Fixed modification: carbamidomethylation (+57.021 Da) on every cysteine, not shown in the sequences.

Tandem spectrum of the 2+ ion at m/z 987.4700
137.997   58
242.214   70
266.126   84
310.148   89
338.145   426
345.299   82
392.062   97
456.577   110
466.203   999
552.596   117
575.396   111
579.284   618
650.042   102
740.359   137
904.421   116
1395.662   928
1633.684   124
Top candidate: (ac)-SAHQLPACVIDNGTGYTK
How sure: low, 60%
Also possible: -
Fragment matches:
mz,ion
740.36,y7
1395.66,y13
338.15,b3
466.20,b4
579.28,b5
310.15,a3
266.13,int. HQ

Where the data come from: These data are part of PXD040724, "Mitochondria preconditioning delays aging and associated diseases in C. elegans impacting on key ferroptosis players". organism=Caenorhabditis elegans. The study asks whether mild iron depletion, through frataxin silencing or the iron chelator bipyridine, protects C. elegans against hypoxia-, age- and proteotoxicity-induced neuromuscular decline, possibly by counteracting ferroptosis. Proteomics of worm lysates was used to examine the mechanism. Recorded for this sample: material: whole worms; extract: tryptic digest of worm lysate. The digest was prepared with trypsin. The data come from Q Exactive.